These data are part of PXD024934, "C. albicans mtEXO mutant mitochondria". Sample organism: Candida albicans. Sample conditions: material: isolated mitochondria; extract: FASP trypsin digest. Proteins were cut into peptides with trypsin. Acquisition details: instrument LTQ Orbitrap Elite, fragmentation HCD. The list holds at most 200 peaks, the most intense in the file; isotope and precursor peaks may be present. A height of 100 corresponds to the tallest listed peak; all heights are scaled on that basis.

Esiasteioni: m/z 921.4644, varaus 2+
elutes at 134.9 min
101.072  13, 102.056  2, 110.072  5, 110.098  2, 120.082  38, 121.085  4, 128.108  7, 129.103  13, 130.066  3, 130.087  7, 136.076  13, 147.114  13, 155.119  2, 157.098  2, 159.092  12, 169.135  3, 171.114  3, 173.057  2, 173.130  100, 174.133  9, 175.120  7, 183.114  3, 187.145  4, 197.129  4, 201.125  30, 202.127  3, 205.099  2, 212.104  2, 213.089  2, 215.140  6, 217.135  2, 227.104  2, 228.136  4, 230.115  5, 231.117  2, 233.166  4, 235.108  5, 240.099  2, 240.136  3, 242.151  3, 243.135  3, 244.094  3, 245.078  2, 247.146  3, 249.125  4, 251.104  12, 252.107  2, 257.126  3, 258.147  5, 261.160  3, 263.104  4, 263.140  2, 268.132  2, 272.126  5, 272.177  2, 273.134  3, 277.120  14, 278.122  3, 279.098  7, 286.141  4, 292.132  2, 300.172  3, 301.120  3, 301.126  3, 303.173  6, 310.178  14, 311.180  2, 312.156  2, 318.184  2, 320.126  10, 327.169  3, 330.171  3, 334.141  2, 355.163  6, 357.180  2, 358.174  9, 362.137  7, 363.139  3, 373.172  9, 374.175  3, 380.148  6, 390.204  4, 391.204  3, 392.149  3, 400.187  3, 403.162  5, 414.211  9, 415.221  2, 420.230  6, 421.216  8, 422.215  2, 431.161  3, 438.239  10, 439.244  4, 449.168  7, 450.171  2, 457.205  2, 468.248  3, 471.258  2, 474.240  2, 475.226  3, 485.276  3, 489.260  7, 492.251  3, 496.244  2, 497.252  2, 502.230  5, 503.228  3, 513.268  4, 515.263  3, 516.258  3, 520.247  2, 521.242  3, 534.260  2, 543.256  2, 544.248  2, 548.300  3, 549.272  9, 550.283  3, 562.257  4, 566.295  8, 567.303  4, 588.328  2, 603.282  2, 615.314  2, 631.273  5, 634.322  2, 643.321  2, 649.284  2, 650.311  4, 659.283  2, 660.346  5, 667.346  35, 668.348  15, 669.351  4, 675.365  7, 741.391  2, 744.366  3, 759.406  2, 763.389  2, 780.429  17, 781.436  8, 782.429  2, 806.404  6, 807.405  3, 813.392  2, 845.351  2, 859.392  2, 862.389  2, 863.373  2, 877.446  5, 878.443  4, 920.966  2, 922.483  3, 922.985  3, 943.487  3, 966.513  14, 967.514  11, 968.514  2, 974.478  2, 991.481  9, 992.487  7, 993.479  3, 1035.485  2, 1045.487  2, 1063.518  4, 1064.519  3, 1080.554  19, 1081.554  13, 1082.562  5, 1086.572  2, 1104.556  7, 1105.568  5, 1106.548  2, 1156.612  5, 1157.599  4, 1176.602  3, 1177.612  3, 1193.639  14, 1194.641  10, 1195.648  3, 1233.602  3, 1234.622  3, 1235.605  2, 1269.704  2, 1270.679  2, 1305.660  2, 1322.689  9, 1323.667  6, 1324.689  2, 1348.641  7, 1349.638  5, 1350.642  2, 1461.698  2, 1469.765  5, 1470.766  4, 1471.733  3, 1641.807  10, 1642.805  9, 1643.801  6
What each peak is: 147.11 y1 +K | 310.18 y2 +Y | 438.24 y3 +Q | 566.30 y4 +Q | 667.35 y5 +T | 780.43 y6 +I | 966.51 y7 +W | 1080.55 y8 +N | 1193.64 y9 +L | 1322.69 y10 +E | 1469.77 y11 +F | 1641.81 y13 +GD | 201.13 b2 +TV | 258.15 b3 +G | 373.17 b4 +D | 520.25 b5 +F | 649.28 b6 +E | 129.10 y1-H2O | 130.09 y1-NH3 | 420.23 y3-H2O | 421.22 y3-NH3 | 549.27 y4-NH3 | 1063.52 y8-NH3 | 1176.60 y9-NH3 | 1305.66 y10-NH3 | 183.11 b2-H2O | 240.14 b3-H2O | 355.16 b4-H2O | 502.23 b5-H2O | 631.27 b6-H2O | 744.37 b7-H2O | 859.39 b8-NH3 | 173.13 a2 | 492.25 a5 | 157.10 internal VG | 173.06 internal GD | 187.15 internal IT-CO | 197.13 internal IT-H2O | 212.10 internal TQ-H2O | 215.14 internal IT | 228.14 internal LN | 230.12 internal TQ | 235.11 internal DF-CO | 243.14 internal EL | 249.13 internal FE-CO | 257.13 internal QQ | 263.10 internal DF | 272.13 internal VGD | 272.18 internal WI-CO | 277.12 internal FE | 292.13 internal QY | 300.17 internal WI | 320.13 internal GDF | 357.18 internal ELN | 358.17 internal TQQ | 390.20 internal FEL | 392.15 internal DFE | 449.17 internal GDFE | 471.26 internal ITQQ | 515.26 internal NWIT | 521.24 internal TQQY | 543.26 internal ELNW | 101.07 imm Q | 102.06 imm E | 120.08 imm F | 136.08 imm Y | 159.09 imm W | 121.09 imm F+i | 174.13 a2+i | 202.13 b2+i | 231.12 internal TQ+i | 278.12 internal FE+i | 311.18 y2+i | 374.18 b4+i | 422.22 y3-NH3+i | 439.24 y3+i | 450.17 internal GDFE+i | 567.30 y4+i | 668.35 y5+i | 669.35 y5+2i | 781.44 y6+i | 967.51 y7+i | 968.51 y7+2i | 1064.52 y8-NH3+i | 1081.55 y8+i | 1082.56 y8+2i | 1177.61 y9-NH3+i | 1194.64 y9+i | 1195.65 y9+2i | 1470.77 y11+i | 1642.81 y13+i | 1643.80 y13+2i
First choice: TVGDFELNWITQQYK
Match confidence: 99%
Modifications: none; Elemental formula: C85H124N20O26; Calculated monoisotopic mass: 1840.8996 Da; Precursor error: +8.0 ppm; From protein: Sphingosine N-acyltransferase (LAG1, Q5A879); Location: 334-348; Taxon: Candida albicans; Precursor neutral mass: 1840.914 Da
Likely co-fragmented peptide: DYTLDELNAMSVWQR, 2+, precursor 920.93. Ions: 175.12 y1 | 279.10 b2 | 380.15 b3 | 489.26 y3 | 588.33 y4 | 675.37 y5 | 806.40 y6 | 877.45 y7 | 991.48 y8 | 1348.64 y11